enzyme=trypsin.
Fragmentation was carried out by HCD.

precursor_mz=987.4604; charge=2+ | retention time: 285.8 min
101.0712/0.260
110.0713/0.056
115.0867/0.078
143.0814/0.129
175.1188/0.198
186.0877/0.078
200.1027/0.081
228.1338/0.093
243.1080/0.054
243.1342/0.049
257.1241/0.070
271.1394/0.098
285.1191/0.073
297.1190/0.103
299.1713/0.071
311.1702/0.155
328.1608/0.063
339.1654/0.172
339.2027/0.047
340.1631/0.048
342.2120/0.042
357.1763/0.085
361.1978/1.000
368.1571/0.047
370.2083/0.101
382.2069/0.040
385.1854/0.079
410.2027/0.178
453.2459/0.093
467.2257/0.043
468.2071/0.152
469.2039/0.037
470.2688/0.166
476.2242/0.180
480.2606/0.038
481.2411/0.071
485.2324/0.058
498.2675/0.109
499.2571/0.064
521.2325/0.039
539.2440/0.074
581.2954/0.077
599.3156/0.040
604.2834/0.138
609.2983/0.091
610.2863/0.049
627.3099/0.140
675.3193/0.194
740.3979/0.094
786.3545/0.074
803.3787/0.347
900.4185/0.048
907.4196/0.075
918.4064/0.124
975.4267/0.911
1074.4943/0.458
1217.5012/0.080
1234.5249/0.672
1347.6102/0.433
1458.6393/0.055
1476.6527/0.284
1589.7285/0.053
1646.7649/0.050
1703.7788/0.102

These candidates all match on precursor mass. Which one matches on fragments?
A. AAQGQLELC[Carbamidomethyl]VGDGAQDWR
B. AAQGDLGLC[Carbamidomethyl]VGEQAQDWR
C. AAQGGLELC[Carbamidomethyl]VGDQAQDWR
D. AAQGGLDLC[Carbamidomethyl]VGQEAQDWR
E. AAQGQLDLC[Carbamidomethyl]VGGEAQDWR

AAQGGLELC[Carbamidomethyl]VGDQAQDWR, choice C.

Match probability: 99%
Assigned peaks: 101.0712 -> immonium Q | 115.0867 -> a2 | 143.0814 -> b2 | 175.1188 -> y1 | 186.0877 -> int(QG) | 200.1027 -> int(AQ) | 228.1338 -> int(GGL) | 243.1080 -> int(QGG) | 243.1342 -> int(LE) | 257.1241 -> int(AQG) | 271.1394 -> b3 | 328.1608 -> b4 | 357.1763 -> int(GGLE) | 361.1978 -> y2 | 368.1571 -> b5-NH3 | 385.1854 -> b5 | 470.2688 -> a6 | 476.2242 -> y3 | 480.2606 -> b6-H2O | 481.2411 -> b6-NH3 | 498.2675 -> b6 | 599.3156 -> a7 | 604.2834 -> y4 | 609.2983 -> b7-H2O | 610.2863 -> b7-NH3 | 627.3099 -> b7 | 675.3193 -> y5 | 740.3979 -> b8 | 786.3545 -> y6-NH3 | 803.3787 -> y6 | 900.4185 -> b9 | 907.4196 -> y16-H2O++ | 918.4064 -> y7 | 975.4267 -> y8 | 1074.4943 -> y9 | 1217.5012 -> y10-NH3 | 1234.5249 -> y10 | 1347.6102 -> y11 | 1458.6393 -> y12-H2O | 1476.6527 -> y12 | 1589.7285 -> y13 | 1646.7649 -> y14 | 1703.7788 -> y15